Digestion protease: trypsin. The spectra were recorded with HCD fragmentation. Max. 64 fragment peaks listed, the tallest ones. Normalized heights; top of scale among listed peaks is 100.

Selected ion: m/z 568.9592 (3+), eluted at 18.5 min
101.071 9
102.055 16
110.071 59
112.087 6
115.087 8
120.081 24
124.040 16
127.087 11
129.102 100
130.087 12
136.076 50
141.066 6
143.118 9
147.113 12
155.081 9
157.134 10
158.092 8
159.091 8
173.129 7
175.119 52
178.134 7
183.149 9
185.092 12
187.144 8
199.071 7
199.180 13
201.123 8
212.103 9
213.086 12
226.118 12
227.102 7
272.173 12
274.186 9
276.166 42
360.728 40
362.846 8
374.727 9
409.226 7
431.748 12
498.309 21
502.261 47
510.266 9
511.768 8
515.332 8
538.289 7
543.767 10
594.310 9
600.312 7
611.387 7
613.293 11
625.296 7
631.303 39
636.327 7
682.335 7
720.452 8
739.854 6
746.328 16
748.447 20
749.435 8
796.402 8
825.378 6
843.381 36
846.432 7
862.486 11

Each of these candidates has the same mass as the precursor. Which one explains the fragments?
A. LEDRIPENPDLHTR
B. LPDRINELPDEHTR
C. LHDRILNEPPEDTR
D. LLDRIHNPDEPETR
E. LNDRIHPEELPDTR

D. Compare the matched b and y ions: 3 for A, 3 for B, 8 for C, 15 for D and 3 for E.

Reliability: 0.99
Fragment ions: 175.119 = y1, 276.166 = y2, 502.261 = y4, 631.303 = y5, 746.328 = y6, 843.381 = y7, 682.335 = y11^2, 739.854 = y12^2, 796.402 = y13^2, 498.309 = b4, 611.387 = b5, 748.447 = b6, 374.727 = b6^2, 862.486 = b7, 431.748 = b7^2, 158.092 = y1-NH3, 613.293 = y5-H2O, 825.378 = y7-H2O, 199.180 = a2, 720.452 = a6, 185.092 = internal PD-CO, 212.103 = internal NP, 213.086 = internal PD, 227.102 = internal EP, 102.055 = imm E, 110.071 = imm H, 112.087 = imm R-NH3